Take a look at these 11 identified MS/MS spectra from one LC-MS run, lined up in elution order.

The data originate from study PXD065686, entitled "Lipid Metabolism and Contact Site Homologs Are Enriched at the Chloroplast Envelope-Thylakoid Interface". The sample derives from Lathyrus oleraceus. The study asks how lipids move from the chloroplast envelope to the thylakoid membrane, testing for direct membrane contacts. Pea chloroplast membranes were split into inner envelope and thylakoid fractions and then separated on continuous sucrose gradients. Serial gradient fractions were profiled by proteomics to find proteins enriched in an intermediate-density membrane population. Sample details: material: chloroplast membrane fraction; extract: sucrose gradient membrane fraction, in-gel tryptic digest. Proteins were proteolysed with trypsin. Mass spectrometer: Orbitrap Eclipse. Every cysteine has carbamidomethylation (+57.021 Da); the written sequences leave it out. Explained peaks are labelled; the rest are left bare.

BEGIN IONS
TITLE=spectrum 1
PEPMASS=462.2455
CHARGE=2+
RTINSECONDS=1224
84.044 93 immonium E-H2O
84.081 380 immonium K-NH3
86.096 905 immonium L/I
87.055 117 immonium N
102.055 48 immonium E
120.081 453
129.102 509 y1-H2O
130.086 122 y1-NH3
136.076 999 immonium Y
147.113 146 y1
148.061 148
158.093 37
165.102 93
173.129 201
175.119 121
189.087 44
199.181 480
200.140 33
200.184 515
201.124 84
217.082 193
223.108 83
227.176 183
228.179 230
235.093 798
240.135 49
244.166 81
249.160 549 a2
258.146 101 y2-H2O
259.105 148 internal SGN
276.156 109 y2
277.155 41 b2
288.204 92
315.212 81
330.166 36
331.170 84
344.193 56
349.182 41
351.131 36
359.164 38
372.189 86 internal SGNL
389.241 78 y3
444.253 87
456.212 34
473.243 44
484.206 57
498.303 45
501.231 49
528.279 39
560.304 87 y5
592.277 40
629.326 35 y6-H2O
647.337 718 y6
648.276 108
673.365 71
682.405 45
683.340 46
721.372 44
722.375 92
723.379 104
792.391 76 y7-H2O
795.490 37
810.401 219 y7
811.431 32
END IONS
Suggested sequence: LYSGNLEK
Match probability: 99%
Also possible: nothing close
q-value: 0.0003

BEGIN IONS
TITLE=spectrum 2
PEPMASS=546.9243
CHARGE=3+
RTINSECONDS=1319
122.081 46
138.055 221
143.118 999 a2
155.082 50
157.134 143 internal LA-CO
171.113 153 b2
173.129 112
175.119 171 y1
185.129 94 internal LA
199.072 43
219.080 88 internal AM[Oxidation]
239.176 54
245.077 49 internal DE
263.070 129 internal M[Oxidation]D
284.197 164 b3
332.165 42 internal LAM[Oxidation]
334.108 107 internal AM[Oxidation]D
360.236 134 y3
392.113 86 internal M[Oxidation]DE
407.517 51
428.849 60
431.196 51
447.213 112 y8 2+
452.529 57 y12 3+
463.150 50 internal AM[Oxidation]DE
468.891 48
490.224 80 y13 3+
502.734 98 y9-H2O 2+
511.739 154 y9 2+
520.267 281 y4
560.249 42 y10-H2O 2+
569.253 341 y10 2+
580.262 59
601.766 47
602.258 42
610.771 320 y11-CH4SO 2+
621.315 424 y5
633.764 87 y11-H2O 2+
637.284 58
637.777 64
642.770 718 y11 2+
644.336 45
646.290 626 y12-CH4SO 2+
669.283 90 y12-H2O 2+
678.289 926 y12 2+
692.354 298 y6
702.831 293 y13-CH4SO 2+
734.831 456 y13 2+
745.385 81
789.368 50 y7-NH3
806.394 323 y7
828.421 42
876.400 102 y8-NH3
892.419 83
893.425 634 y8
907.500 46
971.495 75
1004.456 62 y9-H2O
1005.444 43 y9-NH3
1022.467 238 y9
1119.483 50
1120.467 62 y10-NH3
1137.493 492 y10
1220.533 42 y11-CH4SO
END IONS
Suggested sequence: GILAM[Oxidation]DESNATCGKR
Match probability: 99%
Also possible: nothing close
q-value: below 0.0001

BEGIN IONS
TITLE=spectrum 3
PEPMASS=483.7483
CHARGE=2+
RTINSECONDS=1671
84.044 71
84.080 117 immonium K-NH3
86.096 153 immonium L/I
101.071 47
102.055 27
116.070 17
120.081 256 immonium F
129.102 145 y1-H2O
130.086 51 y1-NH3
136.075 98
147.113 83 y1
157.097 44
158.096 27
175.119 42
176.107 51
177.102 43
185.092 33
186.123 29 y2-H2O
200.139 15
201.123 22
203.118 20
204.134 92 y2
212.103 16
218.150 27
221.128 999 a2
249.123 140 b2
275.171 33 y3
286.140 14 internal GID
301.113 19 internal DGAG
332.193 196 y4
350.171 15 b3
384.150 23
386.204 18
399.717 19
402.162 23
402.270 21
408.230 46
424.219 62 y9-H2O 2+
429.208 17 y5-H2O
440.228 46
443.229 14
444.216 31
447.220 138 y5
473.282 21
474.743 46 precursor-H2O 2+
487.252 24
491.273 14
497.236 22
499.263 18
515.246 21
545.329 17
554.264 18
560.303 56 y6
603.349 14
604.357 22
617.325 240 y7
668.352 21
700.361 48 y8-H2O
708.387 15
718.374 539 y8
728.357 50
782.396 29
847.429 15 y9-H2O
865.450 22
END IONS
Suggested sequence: TFTGIDGAGK
Match probability: 99%
Also possible: nothing close
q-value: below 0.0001
Organism: Pisum sativum

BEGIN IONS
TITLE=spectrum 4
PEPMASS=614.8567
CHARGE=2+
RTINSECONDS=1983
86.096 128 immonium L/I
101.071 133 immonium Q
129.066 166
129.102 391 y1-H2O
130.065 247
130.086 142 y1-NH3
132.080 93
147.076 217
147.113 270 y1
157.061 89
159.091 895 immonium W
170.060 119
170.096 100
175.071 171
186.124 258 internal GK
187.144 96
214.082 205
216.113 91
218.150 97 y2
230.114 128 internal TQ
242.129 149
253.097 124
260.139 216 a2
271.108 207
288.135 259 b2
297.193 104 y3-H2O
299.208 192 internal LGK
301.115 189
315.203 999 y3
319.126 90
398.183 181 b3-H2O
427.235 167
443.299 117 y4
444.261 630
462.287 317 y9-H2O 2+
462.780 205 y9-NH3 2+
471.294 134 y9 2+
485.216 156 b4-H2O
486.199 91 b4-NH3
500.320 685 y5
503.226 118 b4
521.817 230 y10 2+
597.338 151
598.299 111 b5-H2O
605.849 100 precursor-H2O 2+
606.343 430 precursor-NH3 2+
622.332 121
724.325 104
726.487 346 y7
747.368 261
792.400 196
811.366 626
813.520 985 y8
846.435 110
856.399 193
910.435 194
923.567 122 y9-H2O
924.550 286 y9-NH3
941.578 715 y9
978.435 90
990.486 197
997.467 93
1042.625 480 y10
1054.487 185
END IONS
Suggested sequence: WTQSLLGKPAK
Match probability: 99%
Also possible: nothing close
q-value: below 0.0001
Organism: Pisum sativum

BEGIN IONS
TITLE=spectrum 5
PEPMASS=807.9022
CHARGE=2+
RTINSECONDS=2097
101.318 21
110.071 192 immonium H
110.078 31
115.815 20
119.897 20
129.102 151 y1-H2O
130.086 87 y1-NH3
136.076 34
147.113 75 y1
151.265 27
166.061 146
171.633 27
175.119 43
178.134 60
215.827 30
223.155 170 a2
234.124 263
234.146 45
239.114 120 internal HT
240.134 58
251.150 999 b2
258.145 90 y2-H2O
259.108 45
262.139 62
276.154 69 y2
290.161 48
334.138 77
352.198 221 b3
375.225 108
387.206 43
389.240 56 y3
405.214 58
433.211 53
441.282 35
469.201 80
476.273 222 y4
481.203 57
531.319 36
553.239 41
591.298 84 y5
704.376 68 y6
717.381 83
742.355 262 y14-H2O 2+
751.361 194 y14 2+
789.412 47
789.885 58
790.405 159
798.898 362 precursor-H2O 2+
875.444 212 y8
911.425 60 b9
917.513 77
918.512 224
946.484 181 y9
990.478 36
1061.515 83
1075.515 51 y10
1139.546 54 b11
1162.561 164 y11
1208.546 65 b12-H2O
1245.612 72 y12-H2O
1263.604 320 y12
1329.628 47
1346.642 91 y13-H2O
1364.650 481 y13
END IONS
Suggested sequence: LHTTSEAGNLDSLEK
Match probability: 99%
Also possible: nothing close
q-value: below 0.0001
Organism: Pisum sativum

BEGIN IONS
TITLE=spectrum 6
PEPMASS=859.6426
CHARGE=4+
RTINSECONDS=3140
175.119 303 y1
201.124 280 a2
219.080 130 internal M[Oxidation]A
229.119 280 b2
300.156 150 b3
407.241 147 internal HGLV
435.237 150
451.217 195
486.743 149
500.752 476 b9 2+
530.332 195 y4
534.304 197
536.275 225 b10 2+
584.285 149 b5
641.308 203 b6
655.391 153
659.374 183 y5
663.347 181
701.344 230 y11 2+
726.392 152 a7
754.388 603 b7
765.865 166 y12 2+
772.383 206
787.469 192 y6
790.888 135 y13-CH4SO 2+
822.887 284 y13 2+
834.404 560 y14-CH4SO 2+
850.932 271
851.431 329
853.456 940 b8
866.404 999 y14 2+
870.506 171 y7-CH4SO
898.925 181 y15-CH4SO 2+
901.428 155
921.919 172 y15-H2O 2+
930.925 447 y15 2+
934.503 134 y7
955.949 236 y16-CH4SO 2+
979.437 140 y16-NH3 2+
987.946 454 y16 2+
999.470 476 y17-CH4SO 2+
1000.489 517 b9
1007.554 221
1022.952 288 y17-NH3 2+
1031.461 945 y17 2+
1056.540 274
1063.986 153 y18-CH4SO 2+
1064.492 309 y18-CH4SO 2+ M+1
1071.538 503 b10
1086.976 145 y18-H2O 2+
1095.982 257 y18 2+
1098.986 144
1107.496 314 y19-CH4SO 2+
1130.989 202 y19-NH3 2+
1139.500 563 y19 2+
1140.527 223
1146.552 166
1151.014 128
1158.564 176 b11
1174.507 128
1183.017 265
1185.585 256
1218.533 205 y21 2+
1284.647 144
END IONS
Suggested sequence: VEAFHGLVM[Oxidation]ASSESNESNESNEHM[Oxidation]KELLER
Match probability: 99%
Also possible: nothing close
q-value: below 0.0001
Organism: Pisum sativum

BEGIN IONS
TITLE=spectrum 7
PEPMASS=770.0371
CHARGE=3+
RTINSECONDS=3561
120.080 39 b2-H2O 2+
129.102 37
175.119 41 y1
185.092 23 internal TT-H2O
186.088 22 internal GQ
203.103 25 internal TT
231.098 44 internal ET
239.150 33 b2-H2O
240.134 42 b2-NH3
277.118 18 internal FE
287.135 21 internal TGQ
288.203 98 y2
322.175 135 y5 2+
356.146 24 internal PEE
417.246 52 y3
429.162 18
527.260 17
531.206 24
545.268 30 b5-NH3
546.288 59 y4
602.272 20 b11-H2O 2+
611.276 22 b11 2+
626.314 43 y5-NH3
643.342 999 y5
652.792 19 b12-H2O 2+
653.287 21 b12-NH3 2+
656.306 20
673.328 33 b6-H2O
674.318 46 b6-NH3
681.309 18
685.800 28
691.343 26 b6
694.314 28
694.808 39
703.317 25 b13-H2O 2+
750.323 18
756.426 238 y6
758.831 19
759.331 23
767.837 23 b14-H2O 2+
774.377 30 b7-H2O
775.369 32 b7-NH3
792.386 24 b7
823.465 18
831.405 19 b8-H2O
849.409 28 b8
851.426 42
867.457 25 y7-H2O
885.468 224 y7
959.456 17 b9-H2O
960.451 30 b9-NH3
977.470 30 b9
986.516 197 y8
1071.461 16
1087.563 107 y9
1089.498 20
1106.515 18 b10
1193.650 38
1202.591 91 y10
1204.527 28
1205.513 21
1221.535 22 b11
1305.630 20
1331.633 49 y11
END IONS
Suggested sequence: QKGTFETGQEDTTEIPEELR
Match probability: 99%
Also possible: nothing close
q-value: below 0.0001
Organism: Pisum sativum

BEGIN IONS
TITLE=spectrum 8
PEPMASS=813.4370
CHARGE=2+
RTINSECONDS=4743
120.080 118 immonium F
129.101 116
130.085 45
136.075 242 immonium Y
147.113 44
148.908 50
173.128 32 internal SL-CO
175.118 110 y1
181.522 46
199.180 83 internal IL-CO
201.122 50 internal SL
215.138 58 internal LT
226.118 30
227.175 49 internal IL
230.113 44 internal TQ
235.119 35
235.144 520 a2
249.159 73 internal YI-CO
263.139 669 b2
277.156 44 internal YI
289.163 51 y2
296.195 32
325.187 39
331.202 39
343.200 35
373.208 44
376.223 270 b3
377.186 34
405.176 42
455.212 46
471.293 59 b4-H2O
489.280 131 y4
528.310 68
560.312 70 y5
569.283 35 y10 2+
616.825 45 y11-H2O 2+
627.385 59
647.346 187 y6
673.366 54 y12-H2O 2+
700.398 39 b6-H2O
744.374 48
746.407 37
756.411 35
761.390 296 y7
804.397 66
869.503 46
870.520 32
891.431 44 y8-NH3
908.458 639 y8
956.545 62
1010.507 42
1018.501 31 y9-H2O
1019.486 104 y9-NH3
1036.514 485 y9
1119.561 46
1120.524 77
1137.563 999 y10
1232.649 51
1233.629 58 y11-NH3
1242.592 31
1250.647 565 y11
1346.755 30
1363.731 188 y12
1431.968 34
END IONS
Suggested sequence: VYILTQFNSASLNR
Match probability: 99%
Also possible: nothing close
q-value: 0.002

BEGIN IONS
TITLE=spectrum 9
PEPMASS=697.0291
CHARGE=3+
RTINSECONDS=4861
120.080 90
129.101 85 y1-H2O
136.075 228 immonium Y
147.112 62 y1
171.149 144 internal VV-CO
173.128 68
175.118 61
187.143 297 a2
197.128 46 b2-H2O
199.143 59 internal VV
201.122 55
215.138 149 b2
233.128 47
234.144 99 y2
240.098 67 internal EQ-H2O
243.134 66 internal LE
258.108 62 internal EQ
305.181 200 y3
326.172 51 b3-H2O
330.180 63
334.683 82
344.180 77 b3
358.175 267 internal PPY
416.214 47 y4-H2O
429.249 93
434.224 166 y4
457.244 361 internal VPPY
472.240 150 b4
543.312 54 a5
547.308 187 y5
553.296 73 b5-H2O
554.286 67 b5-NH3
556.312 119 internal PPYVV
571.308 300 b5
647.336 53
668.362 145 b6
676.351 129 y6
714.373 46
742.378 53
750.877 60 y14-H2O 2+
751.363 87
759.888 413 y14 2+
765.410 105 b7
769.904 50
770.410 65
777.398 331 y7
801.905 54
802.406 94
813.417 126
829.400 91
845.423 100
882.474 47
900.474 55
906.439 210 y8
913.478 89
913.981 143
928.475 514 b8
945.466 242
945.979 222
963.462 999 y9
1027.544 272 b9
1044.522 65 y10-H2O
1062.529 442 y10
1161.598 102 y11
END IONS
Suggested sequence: TLEQVPPYVVGETELEASK
Match probability: 99%
Also possible: nothing close
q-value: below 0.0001
Organism: Pisum sativum

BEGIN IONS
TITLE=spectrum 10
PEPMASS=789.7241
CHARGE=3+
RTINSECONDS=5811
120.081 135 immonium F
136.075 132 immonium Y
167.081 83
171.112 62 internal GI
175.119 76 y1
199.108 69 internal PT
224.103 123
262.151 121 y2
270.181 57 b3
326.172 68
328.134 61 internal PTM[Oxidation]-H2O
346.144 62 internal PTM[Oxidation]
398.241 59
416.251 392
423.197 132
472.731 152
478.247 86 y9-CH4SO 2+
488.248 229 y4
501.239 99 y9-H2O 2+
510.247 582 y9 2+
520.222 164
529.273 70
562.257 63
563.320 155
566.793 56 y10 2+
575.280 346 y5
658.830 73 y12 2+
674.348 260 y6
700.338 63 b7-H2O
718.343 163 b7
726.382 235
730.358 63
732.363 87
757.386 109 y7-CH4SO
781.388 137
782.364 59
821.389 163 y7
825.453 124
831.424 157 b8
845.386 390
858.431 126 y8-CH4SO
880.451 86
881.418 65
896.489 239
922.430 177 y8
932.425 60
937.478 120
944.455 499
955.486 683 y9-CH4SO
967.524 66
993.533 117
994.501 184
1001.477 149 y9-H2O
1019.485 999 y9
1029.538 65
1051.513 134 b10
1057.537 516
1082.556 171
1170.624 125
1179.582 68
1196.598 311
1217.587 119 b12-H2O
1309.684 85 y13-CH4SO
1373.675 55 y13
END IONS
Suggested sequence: VGIFDADIYGPSLPTM[Oxidation]VSPESR
Match probability: 99%
Also possible: nothing close
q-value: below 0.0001
Organism: Pisum sativum

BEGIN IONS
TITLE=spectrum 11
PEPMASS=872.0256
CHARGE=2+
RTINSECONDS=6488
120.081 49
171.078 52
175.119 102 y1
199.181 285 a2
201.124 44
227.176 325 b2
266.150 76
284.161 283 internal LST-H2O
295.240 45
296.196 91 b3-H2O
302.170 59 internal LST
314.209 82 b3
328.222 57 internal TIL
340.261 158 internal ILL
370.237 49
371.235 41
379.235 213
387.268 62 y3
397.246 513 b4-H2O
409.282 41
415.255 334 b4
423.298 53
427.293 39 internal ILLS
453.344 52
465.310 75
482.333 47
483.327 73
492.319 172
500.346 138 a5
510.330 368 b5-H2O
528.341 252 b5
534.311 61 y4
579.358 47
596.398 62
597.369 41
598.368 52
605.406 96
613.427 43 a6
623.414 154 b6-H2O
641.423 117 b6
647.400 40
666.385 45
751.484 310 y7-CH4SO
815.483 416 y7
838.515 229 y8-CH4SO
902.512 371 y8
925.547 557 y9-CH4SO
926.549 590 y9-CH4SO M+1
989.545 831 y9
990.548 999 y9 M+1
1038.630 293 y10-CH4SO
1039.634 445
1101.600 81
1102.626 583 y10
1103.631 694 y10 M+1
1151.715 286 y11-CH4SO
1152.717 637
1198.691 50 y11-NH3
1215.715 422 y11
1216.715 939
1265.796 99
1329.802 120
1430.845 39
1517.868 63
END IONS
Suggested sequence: LLSTILLSSPAIM[Oxidation]LVR
Match probability: 99%
Also possible: nothing close
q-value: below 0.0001